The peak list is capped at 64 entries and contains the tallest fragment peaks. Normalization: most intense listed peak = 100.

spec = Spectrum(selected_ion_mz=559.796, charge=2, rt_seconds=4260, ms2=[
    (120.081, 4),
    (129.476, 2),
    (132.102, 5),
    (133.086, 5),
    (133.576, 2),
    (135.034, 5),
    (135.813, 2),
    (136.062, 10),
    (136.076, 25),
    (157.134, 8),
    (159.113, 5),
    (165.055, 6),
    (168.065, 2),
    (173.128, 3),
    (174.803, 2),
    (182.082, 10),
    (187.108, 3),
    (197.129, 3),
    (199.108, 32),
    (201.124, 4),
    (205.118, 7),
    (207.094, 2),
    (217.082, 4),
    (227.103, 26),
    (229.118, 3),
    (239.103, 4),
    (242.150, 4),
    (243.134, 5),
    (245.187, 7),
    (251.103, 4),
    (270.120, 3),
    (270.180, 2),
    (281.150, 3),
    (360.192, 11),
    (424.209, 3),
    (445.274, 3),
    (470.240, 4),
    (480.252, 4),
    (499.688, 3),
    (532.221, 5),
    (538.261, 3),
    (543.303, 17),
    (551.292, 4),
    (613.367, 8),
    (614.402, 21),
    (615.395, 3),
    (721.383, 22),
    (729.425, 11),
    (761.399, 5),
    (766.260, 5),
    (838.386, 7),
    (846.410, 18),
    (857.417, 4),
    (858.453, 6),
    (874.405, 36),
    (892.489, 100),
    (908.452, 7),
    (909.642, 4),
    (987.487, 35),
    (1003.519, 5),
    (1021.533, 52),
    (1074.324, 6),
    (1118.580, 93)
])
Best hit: PEYDGRGVLI
Certainty: secure
Formula: C50H79N13O16
Calculated monoisotopic mass: 1117.5768 Da
Share of listed intensity explained: 65%
Cleavages seen: 6 of 9
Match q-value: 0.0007
From protein: Tripeptidyl-peptidase 2 (TPP2, P29144)
Protein positions: 31-40
Protein's organism: Homo sapiens
Measured neutral mass: 1117.577 Da
Order not fixed by the main ion series: G5-V8
Explained peaks:
| m/z | ion |
|---|---|
| 132.102 | y1 |
| 245.187 | y2 |
| 614.402 | y6 |
| 729.425 | y7 |
| 892.489 | y8 |
| 1021.533 | y9 |
| 227.103 | b2 |
| 874.405 | b8 |
| 987.487 | b9 |
| 1003.519 | y9-H2O |
| 199.108 | a2 |
| 846.410 | a8 |
| 1118.580 | precursor |
| 270.180 | internal GVL |
| 136.076 | immonium Y |

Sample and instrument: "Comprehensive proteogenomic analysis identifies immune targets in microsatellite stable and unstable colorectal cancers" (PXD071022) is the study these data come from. Taxon: Homo sapiens. Recorded for this sample: material: primary tumor tissue (large intestine); clinical group: mucinous adenocarcinoma; extract: HLA class I peptides (W6/32 immunoprecipitation). No protease was added before measurement. MS used: Orbitrap Ascend.